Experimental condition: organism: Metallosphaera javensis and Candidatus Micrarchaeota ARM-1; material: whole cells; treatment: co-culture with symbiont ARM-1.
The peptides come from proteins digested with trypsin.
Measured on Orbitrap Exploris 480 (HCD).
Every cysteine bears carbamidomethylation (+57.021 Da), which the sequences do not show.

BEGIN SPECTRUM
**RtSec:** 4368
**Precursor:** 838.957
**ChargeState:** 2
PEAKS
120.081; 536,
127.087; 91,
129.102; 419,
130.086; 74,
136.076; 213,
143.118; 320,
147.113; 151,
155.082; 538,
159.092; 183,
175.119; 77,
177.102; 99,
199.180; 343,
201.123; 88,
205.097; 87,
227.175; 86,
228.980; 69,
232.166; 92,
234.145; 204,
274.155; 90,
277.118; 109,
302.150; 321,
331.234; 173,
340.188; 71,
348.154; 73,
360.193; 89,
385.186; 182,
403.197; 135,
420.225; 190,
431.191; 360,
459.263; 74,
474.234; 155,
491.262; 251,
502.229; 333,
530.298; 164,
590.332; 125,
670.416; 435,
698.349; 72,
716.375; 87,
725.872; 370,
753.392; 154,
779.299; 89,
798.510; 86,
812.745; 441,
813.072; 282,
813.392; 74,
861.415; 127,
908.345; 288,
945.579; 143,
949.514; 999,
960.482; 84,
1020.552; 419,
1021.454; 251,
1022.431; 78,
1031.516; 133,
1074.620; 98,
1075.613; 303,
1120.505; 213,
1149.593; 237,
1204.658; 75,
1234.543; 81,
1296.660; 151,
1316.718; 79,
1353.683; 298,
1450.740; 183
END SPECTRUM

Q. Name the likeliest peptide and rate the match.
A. LIPGFEAPVYVAWSK
ID confidence: almost certain

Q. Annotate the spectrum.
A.
| m/z | ion |
|---|---|
| 120.081 | Imm-F |
| 127.087 | int(PG-CO) |
| 129.102 | y1-H2O+ |
| 130.086 | y1-NH3+ |
| 136.076 | Imm-Y |
| 147.113 | y1+ |
| 155.082 | int(PG) |
| 159.092 | Imm-W |
| 177.102 | int(GF-CO) |
| 199.180 | a2+ |
| 205.097 | int(GF) |
| 227.175 | b2+ |
| 234.145 | y2+ |
| 277.118 | int(FE) |
| 302.150 | int(PGF) |
| 348.154 | int(FEA) |
| 360.193 | int(PVY) |
| 403.197 | y3-NH3+ |
| 420.225 | y3+ |
| 431.191 | int(PGFE) |
| 459.263 | int(PVYV) |
| 474.234 | y4-NH3+ |
| 491.262 | y4+ |
| 502.229 | int(PGFEA) |
| 530.298 | int(PVYVA) |
| 590.332 | y5+ |
| 716.375 | int(PVYVAW) |
| 725.872 | y13++ |
| 753.392 | y6+ |
| 949.514 | y8+ |
| 1020.552 | y9+ |
| 1149.593 | y10+ |
| 1296.660 | y11+ |
| 1353.683 | y12+ |
| 1450.740 | y13+ |

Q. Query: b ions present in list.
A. b2.

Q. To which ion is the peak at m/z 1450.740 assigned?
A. m/z 1450.740 is assigned as y13+, that is, the last 13 residues (PGFEAPVYVAWSK), charge 1+.